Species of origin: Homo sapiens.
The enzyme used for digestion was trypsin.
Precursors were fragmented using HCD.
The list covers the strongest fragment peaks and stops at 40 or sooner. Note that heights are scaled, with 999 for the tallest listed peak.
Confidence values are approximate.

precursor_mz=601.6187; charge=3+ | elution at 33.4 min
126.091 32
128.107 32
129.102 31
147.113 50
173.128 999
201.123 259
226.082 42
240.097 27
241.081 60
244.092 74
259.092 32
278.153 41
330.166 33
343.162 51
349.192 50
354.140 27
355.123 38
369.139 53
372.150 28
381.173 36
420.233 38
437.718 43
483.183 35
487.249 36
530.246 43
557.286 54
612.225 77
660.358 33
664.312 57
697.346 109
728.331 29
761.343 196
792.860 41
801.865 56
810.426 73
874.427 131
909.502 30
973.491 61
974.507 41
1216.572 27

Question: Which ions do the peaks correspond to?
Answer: 147.113 [y1], 278.153 [y2], 349.192 [y3], 557.286 [y5], 761.343 [y7], 381.173 [y7(2+)], 874.427 [y8], 437.718 [y8(2+)], 973.491 [y9], 487.249 [y9(2+)], 1216.572 [y11], 801.865 [y14(2+)], 201.123 [b2], 330.166 [b3], 129.102 [y1-18], 697.346 [y7-64], 810.426 [y8-64], 909.502 [y9-64], 664.312 [y12-17(2+)], 728.331 [y13-18(2+)], 792.860 [y14-18(2+)], 173.128 [a2], 226.082 [int NE-18], 241.081 [int EE-18], 244.092 [int NE], 259.092 [int EE], 343.162 [int NEV], 354.140 [int EQN-18], 372.150 [int EQN]

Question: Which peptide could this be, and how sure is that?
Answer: SLEEQNEVIGM(ox)HAAMK
Certainty: firm, 99%